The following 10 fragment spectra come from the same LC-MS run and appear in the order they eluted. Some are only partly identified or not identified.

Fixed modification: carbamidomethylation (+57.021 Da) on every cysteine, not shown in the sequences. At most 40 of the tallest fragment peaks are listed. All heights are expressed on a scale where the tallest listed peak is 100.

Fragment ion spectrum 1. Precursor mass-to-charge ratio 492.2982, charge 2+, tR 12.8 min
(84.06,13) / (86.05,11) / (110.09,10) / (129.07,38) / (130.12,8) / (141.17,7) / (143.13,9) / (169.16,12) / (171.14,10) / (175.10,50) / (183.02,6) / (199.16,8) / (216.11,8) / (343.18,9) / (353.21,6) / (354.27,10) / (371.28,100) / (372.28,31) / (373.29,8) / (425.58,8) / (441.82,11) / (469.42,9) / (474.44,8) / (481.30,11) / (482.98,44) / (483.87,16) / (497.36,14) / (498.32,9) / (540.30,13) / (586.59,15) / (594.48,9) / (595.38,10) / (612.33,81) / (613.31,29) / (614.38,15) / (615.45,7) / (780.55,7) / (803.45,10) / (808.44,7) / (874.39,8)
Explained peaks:
| m/z | ion |
|---|---|
| 175.10 | y1 +R |
| 199.16 | a2 |
| 343.18 | a4 |
| 371.28 | y3 or b4 |
| 595.38 | b6-H2O or y5-H2O |
| 613.31 | y5 or b6 |
| 482.98 | precursor-H2O++ |
Rank 1: LLSGLEVPR
Estimated probability: 0.25
Runners-up: none of these (prob. 0.75)

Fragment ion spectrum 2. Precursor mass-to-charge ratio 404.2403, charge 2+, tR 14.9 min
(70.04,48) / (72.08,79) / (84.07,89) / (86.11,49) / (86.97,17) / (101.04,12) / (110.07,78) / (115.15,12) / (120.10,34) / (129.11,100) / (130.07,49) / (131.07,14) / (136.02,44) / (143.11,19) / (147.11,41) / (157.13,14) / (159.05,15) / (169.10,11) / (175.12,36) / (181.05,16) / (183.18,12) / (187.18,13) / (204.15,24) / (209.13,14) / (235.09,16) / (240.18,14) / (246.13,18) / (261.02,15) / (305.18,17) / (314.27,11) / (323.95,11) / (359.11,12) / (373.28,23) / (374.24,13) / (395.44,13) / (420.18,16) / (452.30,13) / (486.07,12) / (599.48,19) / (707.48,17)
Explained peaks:
| m/z | ion |
|---|---|
| 147.11 | y1 +K |
| 204.15 | y2 +G |
| 305.18 | y3 +T |
| 452.30 | y4 +F |
| 129.11 | y1-H2O |
| 187.18 | y2-NH3 |
| 101.04 | a1 |
| 395.44 | precursor-H2O++ |
| 86.11 | imm. L/I |
| 120.10 | imm. F |
Rank 1: KNIFTGK
Estimated probability: 0.75
Runners-up: none of these (prob. 0.25)

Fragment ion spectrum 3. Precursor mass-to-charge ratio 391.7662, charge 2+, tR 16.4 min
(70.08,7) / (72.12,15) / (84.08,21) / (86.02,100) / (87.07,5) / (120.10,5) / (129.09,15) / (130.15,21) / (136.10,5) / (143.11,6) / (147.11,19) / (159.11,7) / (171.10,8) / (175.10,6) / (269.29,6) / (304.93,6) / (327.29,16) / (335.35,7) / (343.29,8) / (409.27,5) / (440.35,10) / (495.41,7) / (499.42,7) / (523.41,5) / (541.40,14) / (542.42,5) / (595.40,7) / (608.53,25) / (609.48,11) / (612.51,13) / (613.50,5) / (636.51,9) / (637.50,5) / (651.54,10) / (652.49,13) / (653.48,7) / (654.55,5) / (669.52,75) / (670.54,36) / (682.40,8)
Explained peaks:
| m/z | ion |
|---|---|
| 147.11 | y1 +K |
| 343.29 | y3 +PV |
| 499.42 | y4 +R |
| 612.51 | y5 +L |
| 669.52 | y6 +G |
| 335.35 | y6++ |
| 171.10 | b2 +LG |
| 440.35 | b4 +LR |
| 636.51 | b6 +PV |
| 129.09 | y1-H2O |
| 130.15 | y1-NH3 |
| 595.40 | y5-NH3 |
| 652.49 | y6-NH3 |
| 143.11 | a2 |
| 608.53 | a6 |
| 70.08 | imm. P |
| 72.12 | imm. V |
| 613.50 | y5 iso1 |
| 653.48 | y6-NH3 iso1 |
| 670.54 | y6 iso1 |
Rank 1: LGLRPVK
Estimated probability: 0.95
Runners-up: none in contention
Calculated monoisotopic mass: 781.5174 Da | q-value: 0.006

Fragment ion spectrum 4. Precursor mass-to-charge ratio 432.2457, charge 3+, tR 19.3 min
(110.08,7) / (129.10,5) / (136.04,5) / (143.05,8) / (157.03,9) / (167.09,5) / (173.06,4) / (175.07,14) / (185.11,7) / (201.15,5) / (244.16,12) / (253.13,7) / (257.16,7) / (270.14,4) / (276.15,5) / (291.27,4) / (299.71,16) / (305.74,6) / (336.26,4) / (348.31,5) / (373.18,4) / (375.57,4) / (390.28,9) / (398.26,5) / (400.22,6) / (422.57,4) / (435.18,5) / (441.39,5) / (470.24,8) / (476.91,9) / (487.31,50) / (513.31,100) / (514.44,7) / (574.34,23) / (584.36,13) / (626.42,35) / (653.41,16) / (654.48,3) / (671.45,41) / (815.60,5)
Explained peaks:
| m/z | ion |
|---|---|
| 175.07 | y1 +R |
| 400.22 | y3 +PQ |
| 513.31 | y4 +I |
| 257.16 | y4++ |
| 270.14 | b2 +RL |
| 470.24 | b4 +EA |
| 157.03 | y1-H2O |
| 253.13 | b2-NH3 |
| 129.10 | a1 |
| 514.44 | y4 iso1 |
Rank 1: RLEATGGPIPQR
Estimated probability: 0.65
Runners-up: none of these (prob. 0.35)

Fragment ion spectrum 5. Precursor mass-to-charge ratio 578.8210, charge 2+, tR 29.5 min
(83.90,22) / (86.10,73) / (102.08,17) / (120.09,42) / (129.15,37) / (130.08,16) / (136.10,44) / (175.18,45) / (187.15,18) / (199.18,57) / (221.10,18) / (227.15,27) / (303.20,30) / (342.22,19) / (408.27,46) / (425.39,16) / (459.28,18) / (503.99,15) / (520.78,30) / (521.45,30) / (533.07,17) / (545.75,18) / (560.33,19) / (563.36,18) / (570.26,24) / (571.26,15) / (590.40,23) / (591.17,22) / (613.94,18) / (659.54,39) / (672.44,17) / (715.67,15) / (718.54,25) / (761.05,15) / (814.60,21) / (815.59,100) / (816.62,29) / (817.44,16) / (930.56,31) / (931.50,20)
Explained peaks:
| m/z | ion |
|---|---|
| 175.18 | y1 +R |
| 590.40 | y5 |
| 718.54 | y6 +Q |
| 815.59 | y7 +P |
| 408.27 | y7++ |
| 930.56 | y8 +D |
| 227.15 | b2 +LI |
| 342.22 | b3 +D |
| 199.18 | a2 |
| 816.62 | y7 iso1 |
| 931.50 | y8 iso1 |
Rank 1: LIDPQTQVSR
Estimated probability: 0.80
Runners-up: none of these (prob. 0.20)

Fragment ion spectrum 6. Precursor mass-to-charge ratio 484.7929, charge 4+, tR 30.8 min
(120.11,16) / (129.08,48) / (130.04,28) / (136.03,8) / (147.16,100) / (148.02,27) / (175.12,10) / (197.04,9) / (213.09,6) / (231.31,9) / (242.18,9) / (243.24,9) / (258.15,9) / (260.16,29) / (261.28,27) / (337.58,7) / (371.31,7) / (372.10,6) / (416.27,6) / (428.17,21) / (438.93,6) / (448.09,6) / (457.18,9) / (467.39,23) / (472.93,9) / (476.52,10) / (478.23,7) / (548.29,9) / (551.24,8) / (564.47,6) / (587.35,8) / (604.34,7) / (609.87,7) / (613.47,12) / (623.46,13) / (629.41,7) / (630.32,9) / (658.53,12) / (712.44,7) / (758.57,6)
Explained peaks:
| m/z | ion |
|---|---|
| 147.16 | y1 +K |
| 260.16 | y2 +I |
| 630.32 | y5 +ELQ |
| 548.29 | y9++ |
| 242.18 | y2-H2O |
| 712.44 | y6-NH3 |
| 129.08 | a1 or y1-H2O |
Rank 1: RVDLIQDLPRVELQIK with an M+1 precursor
Estimated probability: 0.35
Runners-up: none of these (prob. 0.65)

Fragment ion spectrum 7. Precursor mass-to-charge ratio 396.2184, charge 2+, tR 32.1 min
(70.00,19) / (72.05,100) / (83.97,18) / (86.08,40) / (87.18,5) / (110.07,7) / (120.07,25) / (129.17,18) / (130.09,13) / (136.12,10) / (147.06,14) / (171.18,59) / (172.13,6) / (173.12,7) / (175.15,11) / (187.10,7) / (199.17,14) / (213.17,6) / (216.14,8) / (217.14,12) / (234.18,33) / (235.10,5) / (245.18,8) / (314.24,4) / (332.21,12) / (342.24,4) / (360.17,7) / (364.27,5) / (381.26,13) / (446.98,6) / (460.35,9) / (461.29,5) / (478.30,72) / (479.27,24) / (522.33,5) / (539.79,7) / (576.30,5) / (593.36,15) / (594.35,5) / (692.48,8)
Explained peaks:
| m/z | ion |
|---|---|
| 147.06 | y1 +K |
| 234.18 | y2 +S |
| 381.26 | y3 +F |
| 478.30 | y4 +P |
| 593.36 | y5 +D |
| 692.48 | y6 +V |
| 199.17 | b2 +VV |
| 314.24 | b3 +D |
| 129.17 | y1-H2O |
| 216.14 | y2-H2O |
| 217.14 | y2-NH3 |
| 364.27 | y3-NH3 |
| 460.35 | y4-H2O |
| 576.30 | y5-NH3 |
| 171.18 | a2 |
| 70.00 | imm. P |
| 120.07 | imm. F |
| 479.27 | y4 iso1 |
| 594.35 | y5 iso1 |
Rank 1: VVDPFSK
Estimated probability: 0.95
Runners-up: none in contention
Calculated monoisotopic mass: 790.4225 Da | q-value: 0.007

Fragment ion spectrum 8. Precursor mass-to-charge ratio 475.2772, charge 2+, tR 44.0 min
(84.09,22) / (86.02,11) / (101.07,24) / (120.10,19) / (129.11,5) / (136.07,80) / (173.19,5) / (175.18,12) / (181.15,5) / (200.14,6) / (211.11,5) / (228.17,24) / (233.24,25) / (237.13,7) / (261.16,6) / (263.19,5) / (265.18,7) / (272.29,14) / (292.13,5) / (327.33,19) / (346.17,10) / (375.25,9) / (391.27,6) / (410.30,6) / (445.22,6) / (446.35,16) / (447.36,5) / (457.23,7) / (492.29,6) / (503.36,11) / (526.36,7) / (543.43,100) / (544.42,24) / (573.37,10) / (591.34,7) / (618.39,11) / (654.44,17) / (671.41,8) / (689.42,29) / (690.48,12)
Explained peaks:
| m/z | ion |
|---|---|
| 261.16 | y2 +NK |
| 446.35 | y4 +NA |
| 228.17 | b2 +KV |
| 618.39 | b5 +LYN |
| 689.42 | b6 +A |
| 129.11 | y1-H2O |
| 591.34 | y5-H2O |
| 211.11 | b2-NH3 |
| 671.41 | b6-H2O |
| 101.07 | a1 |
| 200.14 | a2 |
| 86.02 | imm. L/I |
| 136.07 | imm. Y |
| 447.36 | y4 iso1 |
| 690.48 | b6 iso1 |
Rank 1: KVLYNANK
Estimated probability: 0.45
Runners-up: QVYLATVR (prob. 0.05); none of these (prob. 0.50)
More than one sequence is compatible with the scan.

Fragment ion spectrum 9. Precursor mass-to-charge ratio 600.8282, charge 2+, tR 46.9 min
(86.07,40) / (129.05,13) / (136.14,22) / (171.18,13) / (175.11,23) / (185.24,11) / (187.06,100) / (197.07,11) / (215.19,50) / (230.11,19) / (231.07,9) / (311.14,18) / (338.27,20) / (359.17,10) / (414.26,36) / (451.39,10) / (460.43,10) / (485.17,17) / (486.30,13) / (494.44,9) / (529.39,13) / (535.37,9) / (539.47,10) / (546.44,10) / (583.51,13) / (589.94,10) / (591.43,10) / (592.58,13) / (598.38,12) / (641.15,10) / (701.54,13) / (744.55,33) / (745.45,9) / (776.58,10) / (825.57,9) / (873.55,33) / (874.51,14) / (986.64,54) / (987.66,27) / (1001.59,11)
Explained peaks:
| m/z | ion |
|---|---|
| 414.26 | y4 |
| 529.39 | y5 +D |
| 744.55 | y7 +SQ |
| 873.55 | y8 +E |
| 986.64 | y9 +L |
| 215.19 | b2 +TI |
| 86.07 | imm. L/I |
| 745.45 | y7 iso1 |
| 874.51 | y8 iso1 |
| 987.66 | y9 iso1 |
Rank 1: TILESQDPLGK
Estimated probability: 0.90
Runners-up: none in contention
Calculated monoisotopic mass: 1199.6398 Da | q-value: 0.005

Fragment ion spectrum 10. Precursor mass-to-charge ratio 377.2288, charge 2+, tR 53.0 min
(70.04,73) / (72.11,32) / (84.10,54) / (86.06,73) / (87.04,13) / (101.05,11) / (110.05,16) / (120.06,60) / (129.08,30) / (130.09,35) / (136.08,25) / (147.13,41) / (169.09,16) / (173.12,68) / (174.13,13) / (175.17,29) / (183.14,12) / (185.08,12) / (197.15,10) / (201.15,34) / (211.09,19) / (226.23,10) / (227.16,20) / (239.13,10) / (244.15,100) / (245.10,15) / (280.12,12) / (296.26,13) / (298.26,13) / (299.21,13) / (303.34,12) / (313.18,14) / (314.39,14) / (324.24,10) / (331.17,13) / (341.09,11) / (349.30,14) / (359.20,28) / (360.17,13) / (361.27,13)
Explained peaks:
| m/z | ion |
|---|---|
| 147.13 | y1 +K |
| 244.15 | y2 +P |
| 341.09 | y3 +P |
| 129.08 | y1-H2O |
| 70.04 | imm. P |
| 86.06 | imm. L/I |
Rank 1: ELGLPPK
Estimated probability: 0.80
Runners-up: APEVLPK (prob. 0.05); none of these (prob. 0.15)
More than one sequence is compatible with the scan.

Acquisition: Digest: trypsin. Acquired on Orbitrap Eclipse. Fragment m/z values are accurate only to about 0.5.